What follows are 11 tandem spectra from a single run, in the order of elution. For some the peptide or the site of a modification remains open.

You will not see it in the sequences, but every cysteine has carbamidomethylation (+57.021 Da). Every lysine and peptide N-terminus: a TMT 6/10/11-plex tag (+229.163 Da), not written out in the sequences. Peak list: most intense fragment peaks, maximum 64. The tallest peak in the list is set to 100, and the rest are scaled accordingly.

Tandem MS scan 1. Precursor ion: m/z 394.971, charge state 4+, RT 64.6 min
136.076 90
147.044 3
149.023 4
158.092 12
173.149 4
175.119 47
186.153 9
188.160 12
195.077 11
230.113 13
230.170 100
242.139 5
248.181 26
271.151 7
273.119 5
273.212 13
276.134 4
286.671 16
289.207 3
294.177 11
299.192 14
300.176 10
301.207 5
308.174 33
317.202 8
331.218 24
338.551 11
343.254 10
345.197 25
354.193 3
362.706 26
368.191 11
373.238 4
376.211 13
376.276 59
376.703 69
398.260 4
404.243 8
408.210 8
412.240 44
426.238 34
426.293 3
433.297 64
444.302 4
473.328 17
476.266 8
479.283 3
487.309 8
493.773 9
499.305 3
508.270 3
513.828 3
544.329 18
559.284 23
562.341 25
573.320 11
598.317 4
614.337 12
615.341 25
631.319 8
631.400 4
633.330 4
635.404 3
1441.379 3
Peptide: DNRHVYEGK with an M+1 precursor, firm
Modifications: only the fixed ones | Intensity explained: 54% | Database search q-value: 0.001 | Source protein: Formin-like protein 2 (FMNL2, Q96PY5)
Peak assignments: 376.276 = y1; 433.297 = y2; 562.341 = y3; 345.197 = b1; 615.341 = b3; 308.174 = b3^2; 376.703 = b4^2; 426.238 = b5^2; 544.329 = y3-H2O; 598.317 = b3-NH3; 368.191 = b4-NH3^2; 317.202 = a1; 271.151 = internal NR; 408.210 = internal NRH; 136.076 = Imm-Y; 230.170 = intact tag

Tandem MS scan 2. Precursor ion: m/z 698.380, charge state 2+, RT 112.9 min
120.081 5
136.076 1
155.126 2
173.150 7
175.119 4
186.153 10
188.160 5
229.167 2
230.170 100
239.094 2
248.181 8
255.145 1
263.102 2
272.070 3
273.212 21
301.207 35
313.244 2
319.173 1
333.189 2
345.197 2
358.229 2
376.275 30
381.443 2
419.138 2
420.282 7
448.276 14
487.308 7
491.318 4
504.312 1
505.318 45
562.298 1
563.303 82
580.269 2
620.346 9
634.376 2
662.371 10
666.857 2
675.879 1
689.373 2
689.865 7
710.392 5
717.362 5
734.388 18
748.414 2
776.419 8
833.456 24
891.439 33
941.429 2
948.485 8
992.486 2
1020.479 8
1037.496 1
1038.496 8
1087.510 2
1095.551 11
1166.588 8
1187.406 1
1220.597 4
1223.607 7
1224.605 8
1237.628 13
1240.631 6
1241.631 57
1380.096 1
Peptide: AFDVNDEK, firm
Modifications: only the fixed ones | Intensity explained: 72% | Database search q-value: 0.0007 | Source protein: Alpha-1-acid glycoprotein 1 (ORM1, P02763)
Peak assignments: 376.275 = y1; 505.318 = y2; 620.346 = y3; 734.388 = y4; 833.456 = y5; 948.485 = y6; 1095.551 = y7; 301.207 = b1; 448.276 = b2; 563.303 = b3; 662.371 = b4; 776.419 = b5; 891.439 = b6; 1020.479 = b7; 487.308 = y2-H2O; 717.362 = y4-NH3; 273.212 = a1; 420.282 = a2; 634.376 = a4; 748.414 = a5; 992.486 = a7; 689.373 = parent-H2O^2; 689.865 = parent-NH3^2; 263.102 = internal FD; 120.081 = Imm-F; 230.170 = intact tag

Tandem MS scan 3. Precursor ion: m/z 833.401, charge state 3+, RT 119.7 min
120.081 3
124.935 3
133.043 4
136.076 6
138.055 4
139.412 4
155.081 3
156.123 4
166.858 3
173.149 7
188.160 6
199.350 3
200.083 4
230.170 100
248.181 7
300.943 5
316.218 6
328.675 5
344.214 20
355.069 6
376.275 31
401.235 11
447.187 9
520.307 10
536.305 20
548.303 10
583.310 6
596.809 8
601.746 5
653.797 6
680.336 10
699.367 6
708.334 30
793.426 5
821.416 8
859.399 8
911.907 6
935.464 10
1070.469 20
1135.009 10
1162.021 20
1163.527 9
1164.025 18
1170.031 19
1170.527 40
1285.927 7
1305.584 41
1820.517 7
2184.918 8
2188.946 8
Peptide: NGFCLNTRPGYECYCK with an M+1 precursor, firm
Modifications: only the fixed ones | Intensity explained: 58% | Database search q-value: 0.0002 | Source protein: Latent-transforming growth factor beta-binding protein 1 (LTBP1, Q14766)
Peak assignments: 376.275 = y1; 536.305 = y2; 699.367 = y3; 859.399 = y4; 1305.584 = y8; 344.214 = b1; 401.235 = b2; 548.303 = b3; 708.334 = b4; 821.416 = b5; 935.464 = b6; 596.809 = b8^2; 316.218 = a1; 520.307 = a3; 680.336 = a4; 793.426 = a5; 447.187 = internal PGYE; 120.081 = Imm-F; 133.043 = Imm-C(cam); 136.076 = Imm-Y; 230.170 = intact tag

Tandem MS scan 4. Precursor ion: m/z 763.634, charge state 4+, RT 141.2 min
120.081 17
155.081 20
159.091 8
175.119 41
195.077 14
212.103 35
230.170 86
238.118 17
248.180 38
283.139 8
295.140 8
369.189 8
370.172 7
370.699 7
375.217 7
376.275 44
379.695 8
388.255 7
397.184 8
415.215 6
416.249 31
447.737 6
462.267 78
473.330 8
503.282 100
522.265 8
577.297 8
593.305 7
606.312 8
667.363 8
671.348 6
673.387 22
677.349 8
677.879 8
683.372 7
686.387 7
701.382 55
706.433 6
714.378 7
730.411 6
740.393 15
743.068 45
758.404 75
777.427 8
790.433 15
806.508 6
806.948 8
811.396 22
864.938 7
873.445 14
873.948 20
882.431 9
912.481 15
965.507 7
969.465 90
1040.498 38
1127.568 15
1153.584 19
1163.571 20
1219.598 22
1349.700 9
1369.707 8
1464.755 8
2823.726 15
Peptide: WSPTGPGTNNPNANLM[Oxidation]LASASFDSTVR with an M+1 precursor, fair; else WSPTGPGTNNP[Oxidation]NANLMLASASFDSTVR with an M+1 precursor, speculative
Same sequence; the site is what is uncertain.
Peak assignments for the leading candidate: 175.119 = y1; 462.267 = y4; 577.297 = y5; 811.396 = y7; 882.431 = y8; 969.465 = y9; 1040.498 = y10; 1153.584 = y11; 416.249 = b1; 503.282 = b2; 701.382 = b4; 758.404 = b5; 912.481 = b7; 1127.568 = b9; 1349.700 = y13-CH4SO; 683.372 = b4-H2O; 740.393 = b5-H2O; 388.255 = a1; 673.387 = a4; 730.411 = a5; 155.081 = internal GP; 212.103 = internal NP; 283.139 = internal PNA; 370.172 = internal PGTN; 397.184 = internal NPNA; 120.081 = Imm-F; 159.091 = Imm-W; 230.170 = intact tag

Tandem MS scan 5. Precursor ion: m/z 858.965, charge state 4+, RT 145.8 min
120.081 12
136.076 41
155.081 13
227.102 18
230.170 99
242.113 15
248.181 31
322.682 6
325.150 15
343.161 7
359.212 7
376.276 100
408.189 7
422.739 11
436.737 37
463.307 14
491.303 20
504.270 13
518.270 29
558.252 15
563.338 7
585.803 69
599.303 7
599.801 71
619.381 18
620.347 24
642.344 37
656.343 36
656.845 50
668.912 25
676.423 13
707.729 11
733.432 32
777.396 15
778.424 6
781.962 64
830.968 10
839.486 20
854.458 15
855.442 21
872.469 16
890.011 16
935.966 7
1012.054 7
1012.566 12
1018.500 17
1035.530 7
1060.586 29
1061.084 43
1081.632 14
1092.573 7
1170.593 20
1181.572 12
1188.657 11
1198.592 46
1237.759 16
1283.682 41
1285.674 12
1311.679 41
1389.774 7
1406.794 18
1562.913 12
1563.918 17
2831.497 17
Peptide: EERVEYYIPGSTTNPEVFKLEDK with an M+2 precursor, fair; else EERVEYYIPGSTTN[Deamidated]PEVFKLEDK with an M+1 precursor, speculative
Deamidation and a 13C precursor both add about 1 Da.
Source protein: CUB domain-containing protein 1 (CDCP1, Q9H5V8)
Peak assignments for the leading candidate: 376.276 = y1; 491.303 = y2; 620.347 = y3; 733.432 = y4; 1237.759 = y6; 619.381 = y6^2; 668.912 = y7^2; 1562.913 = y9; 781.962 = y9^2; 1012.054 = y14^2; 1060.586 = y15^2; 359.212 = b1; 322.682 = b3^2; 872.469 = b5; 436.737 = b5^2; 1035.530 = b6; 518.270 = b6^2; 1198.592 = b7; 599.801 = b7^2; 1311.679 = b8; 656.343 = b8^2; 854.458 = b5-H2O; 855.442 = b5-NH3; 1018.500 = b6-NH3; 1181.572 = b7-NH3; 1170.593 = a7; 1283.682 = a8; 155.081 = internal PG; 227.102 = internal PE; 242.113 = internal PGS; 343.161 = internal PGST; 558.252 = internal PGSTTN; 120.081 = Imm-F; 136.076 = Imm-Y; 230.170 = intact tag; 656.845 = b8^2 isotope; 1061.084 = y15^2 isotope; 1563.918 = y9 isotope

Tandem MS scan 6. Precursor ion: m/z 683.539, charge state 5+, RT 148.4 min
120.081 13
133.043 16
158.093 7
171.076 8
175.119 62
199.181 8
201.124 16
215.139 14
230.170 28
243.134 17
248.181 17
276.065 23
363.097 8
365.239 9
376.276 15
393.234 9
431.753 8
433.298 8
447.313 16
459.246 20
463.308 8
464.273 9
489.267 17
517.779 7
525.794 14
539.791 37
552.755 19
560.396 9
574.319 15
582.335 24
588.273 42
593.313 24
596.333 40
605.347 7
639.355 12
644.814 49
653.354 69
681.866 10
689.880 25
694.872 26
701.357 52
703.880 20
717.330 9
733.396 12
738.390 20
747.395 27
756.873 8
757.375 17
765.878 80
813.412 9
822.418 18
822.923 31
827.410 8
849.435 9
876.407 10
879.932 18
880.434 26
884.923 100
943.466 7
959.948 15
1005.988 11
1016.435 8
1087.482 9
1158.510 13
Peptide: YAELRDTINTSCDIELLAACREEFHR with an M+2 precursor, firm
Modifications: only the fixed ones | Intensity explained: 81% | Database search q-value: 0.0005 | Source protein: Unconventional myosin-VI (MYO6, Q9UM54)
Peak assignments: 175.119 = y1; 459.246 = y3; 717.330 = y5; 552.755 = y8^2; 588.273 = y9^2; 644.814 = y10^2; 701.357 = y11^2; 765.878 = y12^2; 822.418 = y13^2; 879.932 = y14^2; 959.948 = y15^2; 393.234 = b1; 464.273 = b2; 593.313 = b3; 431.753 = b5^2; 489.267 = b6^2; 539.791 = b7^2; 596.333 = b8^2; 653.354 = b9^2; 703.880 = b10^2; 747.395 = b11^2; 827.410 = b12^2; 884.923 = b13^2; 1005.988 = b15^2; 158.093 = y1-NH3; 1016.435 = y7-NH3; 1087.482 = y8-NH3; 1158.510 = y9-NH3; 756.873 = y12-H2O^2; 813.412 = y13-H2O^2; 694.872 = b10-H2O^2; 738.390 = b11-H2O^2; 876.407 = b13-NH3^2; 365.239 = a1; 215.139 = internal TI; 243.134 = internal EL; 276.065 = internal CD; 363.097 = internal SCD; 120.081 = Imm-F; 133.043 = Imm-C(cam); 230.170 = intact tag; 757.375 = y12-H2O^2 isotope; 822.923 = y13^2 isotope; 880.434 = y14^2 isotope

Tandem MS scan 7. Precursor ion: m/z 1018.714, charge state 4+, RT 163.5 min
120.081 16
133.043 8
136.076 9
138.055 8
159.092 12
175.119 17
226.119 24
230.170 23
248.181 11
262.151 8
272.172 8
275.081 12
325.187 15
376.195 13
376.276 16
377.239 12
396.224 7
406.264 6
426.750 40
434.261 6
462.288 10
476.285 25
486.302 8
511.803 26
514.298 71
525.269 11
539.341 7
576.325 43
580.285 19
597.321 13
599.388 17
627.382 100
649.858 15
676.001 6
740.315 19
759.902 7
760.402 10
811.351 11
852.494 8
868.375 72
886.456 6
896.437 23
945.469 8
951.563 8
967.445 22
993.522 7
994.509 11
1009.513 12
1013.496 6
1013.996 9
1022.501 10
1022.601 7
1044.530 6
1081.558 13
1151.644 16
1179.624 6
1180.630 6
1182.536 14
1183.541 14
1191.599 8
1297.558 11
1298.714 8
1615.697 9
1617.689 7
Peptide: FHIPQVAEFYGATECNCSLGNFDSQVGACGFNSR with an M+3 precursor, good
Modifications: only the fixed ones | Intensity explained: 76% | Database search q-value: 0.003 | Source protein: Long-chain fatty acid transport protein 4 (SLC27A4, Q6P1M0)
Peak assignments: 175.119 = y1; 262.151 = y2; 376.195 = y3; 580.285 = y5; 740.315 = y6; 811.351 = y7; 868.375 = y8; 967.445 = y9; 1182.536 = y11; 1297.558 = y12; 1615.697 = y15; 377.239 = b1; 514.298 = b2; 627.382 = b3; 852.494 = b5; 426.750 = b5^2; 951.563 = b6; 476.285 = b6^2; 1022.601 = b7; 511.803 = b7^2; 1151.644 = b8; 576.325 = b8^2; 1298.714 = b9; 649.858 = b9^2; 759.902 = b11^2; 486.302 = a2; 599.388 = a3; 226.119 = internal PQ; 275.081 = internal CN; 325.187 = internal PQV; 396.224 = internal PQVA; 525.269 = internal PQVAE; 120.081 = Imm-F; 133.043 = Imm-C(cam); 136.076 = Imm-Y; 230.170 = intact tag; 760.402 = b11^2 isotope; 1183.541 = y11 isotope

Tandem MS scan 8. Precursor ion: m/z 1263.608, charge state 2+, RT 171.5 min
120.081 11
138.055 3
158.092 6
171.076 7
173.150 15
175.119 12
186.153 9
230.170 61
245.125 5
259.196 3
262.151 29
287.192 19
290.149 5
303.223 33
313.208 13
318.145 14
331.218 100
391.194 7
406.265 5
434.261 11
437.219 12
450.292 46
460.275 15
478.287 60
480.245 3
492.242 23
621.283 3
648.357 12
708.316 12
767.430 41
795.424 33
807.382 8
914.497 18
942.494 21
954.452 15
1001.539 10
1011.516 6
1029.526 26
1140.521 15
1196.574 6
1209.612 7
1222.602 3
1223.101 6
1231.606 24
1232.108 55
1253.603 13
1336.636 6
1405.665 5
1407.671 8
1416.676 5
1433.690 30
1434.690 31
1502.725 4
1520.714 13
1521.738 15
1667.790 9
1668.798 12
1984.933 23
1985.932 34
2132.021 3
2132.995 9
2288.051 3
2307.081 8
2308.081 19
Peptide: TFP[Oxidation]GFFSPM[Oxidation]LGEFVSETESR, fair; else TFP[Oxidation]GFFSP[Oxidation]MLGEFVSETESR, speculative
Same sequence; the site is what is uncertain.
Peak assignments for the leading candidate: 175.119 = y1; 262.151 = y2; 391.194 = y3; 492.242 = y4; 621.283 = y5; 708.316 = y6; 807.382 = y7; 954.452 = y8; 1140.521 = y10; 1253.603 = y11; 331.218 = b1; 478.287 = b2; 648.357 = b4; 795.424 = b5; 942.494 = b6; 1029.526 = b7; 158.092 = y1-NH3; 245.125 = y2-NH3; 1336.636 = y12-CH4SO; 1433.690 = y13-CH4SO; 1520.714 = y14-CH4SO; 1667.790 = y15-CH4SO; 1984.933 = y18-CH4SO; 460.275 = b2-H2O; 1011.516 = b7-H2O; 1209.612 = b9-CH4SO; 303.223 = a1; 450.292 = a2; 767.430 = a5; 914.497 = a6; 1231.606 = parent-CH4SO^2; 171.076 = internal P[Oxidation]G; 318.145 = internal FP[Oxidation]G; 120.081 = Imm-F; 230.170 = intact tag; 1232.108 = parent-CH4SO^2 isotope; 1434.690 = y13-CH4SO isotope; 1668.798 = y15-CH4SO isotope; 1985.932 = y18-CH4SO isotope

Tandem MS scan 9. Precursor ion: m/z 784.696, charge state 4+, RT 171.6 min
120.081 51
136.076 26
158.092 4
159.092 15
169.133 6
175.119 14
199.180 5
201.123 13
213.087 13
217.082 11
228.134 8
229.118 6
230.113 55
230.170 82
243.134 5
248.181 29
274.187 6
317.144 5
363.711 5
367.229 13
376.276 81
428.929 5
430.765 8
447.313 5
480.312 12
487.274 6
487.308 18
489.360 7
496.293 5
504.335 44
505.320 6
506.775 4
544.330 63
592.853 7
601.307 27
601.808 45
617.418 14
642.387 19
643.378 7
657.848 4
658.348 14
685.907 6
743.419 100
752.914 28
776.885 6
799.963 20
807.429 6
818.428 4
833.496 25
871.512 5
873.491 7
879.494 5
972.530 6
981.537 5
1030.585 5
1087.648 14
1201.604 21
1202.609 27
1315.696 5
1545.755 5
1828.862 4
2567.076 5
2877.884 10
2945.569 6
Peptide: KGESLNPVSDLFSELNISEIQK with an M+1 precursor, firm
Modifications: only the fixed ones | Intensity explained: 56% | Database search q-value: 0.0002 | Source protein: Protein bicaudal D homolog 1 (BICD1, Q96G01)
Peak assignments: 376.276 = y1; 504.335 = y2; 617.418 = y3; 833.496 = y5; 430.765 = b4^2; 487.308 = b5^2; 1087.648 = b6; 544.330 = b6^2; 592.853 = b7^2; 642.387 = b8^2; 685.907 = b9^2; 743.419 = b10^2; 799.963 = b11^2; 873.491 = b12^2; 981.537 = b14^2; 972.530 = b14-H2O^2; 201.123 = internal SL; 217.082 = internal ES; 228.134 = internal LN; 229.118 = internal DL; 243.134 = internal EL; 120.081 = Imm-F; 230.170 = intact tag

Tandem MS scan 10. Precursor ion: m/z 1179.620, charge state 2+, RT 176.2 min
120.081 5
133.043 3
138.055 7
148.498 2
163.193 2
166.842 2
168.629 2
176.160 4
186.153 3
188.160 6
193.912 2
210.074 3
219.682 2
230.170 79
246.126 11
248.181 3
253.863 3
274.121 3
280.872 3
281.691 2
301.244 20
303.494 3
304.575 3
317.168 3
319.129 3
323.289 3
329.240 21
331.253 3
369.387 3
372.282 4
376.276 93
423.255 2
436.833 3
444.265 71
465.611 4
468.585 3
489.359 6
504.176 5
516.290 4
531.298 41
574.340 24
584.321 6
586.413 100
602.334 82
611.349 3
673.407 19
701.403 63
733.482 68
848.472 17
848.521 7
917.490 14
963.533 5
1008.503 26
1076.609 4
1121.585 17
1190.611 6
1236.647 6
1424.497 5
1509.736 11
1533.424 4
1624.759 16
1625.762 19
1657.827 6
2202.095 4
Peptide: VDSAVFCLCLDDFPIK with an M+1 precursor, firm
Modifications: only the fixed ones | Intensity explained: 86% | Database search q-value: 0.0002 | Source protein: Carnitine O-palmitoyltransferase 2, mitochondrial (CPT2, P23786)
Peak assignments: 376.276 = y1; 489.359 = y2; 586.413 = y3; 733.482 = y4; 963.533 = y6; 1076.609 = y7; 1236.647 = y8; 329.240 = b1; 444.265 = b2; 531.298 = b3; 602.334 = b4; 701.403 = b5; 848.472 = b6; 1008.503 = b7; 1121.585 = b8; 1509.736 = b11; 1624.759 = b12; 584.321 = b4-H2O; 301.244 = a1; 574.340 = a4; 673.407 = a5; 246.126 = internal CL-CO; 274.121 = internal CL; 504.176 = internal CLDD; 120.081 = Imm-F; 133.043 = Imm-C(cam); 230.170 = intact tag; 1625.762 = b12 isotope

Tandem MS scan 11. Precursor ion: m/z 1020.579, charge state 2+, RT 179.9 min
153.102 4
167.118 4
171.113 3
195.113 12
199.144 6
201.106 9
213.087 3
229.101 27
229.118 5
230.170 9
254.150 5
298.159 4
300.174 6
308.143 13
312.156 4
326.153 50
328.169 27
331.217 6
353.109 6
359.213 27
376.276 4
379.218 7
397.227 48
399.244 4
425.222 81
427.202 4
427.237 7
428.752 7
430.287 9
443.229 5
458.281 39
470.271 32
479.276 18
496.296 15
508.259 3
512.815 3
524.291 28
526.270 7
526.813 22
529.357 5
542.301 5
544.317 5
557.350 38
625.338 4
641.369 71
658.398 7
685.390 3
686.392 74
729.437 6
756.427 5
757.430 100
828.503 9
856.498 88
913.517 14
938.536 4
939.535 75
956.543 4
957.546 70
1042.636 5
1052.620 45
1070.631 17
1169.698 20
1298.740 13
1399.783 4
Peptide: EVVEAVTIVETPPMVVV, firm
Modifications: only the fixed ones | Intensity explained: 80% | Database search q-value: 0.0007 | Source protein: Large ribosomal subunit protein uL3 (RPL3, P39023)
Peak assignments: 544.317 = y5; 641.369 = y6; 359.213 = b1; 458.281 = b2; 557.350 = b3; 686.392 = b4; 757.430 = b5; 856.498 = b6; 957.546 = b7; 1070.631 = b8; 1169.698 = b9; 1298.740 = b10; 1399.783 = b11; 199.144 = y2-H2O; 939.535 = b7-H2O; 1052.620 = b8-H2O; 331.217 = a1; 430.287 = a2; 529.357 = a3; 658.398 = a4; 729.437 = a5; 828.503 = a6; 1042.636 = a8; 167.118 = internal PP-CO; 171.113 = internal AV; 195.113 = internal PP; 201.106 = internal PM-CO; 229.101 = internal PM; 229.118 = internal VE; 326.153 = internal PPM; 328.169 = internal PMV; 425.222 = internal PPMV; 427.202 = internal TPPM; 427.237 = internal PMVV; 524.291 = internal PPMVV; 230.170 = intact tag

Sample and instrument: The sample was obtained from Homo sapiens. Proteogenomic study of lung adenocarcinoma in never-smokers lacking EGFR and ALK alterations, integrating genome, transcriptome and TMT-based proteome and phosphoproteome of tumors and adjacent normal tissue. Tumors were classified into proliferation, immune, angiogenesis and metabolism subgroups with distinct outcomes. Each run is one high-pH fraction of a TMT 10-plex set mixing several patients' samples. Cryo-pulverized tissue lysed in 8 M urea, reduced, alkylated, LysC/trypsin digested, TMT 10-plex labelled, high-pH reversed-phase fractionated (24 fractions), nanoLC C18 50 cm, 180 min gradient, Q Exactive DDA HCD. Conditions of this sample: material: lung tissue; clinical group: never-smoker lung adenocarcinoma without EGFR or ALK alteration; extract: tryptic peptides, high-pH reversed-phase fraction, global proteome; fraction: 6. Peptides were generated by digestion with trypsin. Run on Q Exactive, fragmented with HCD.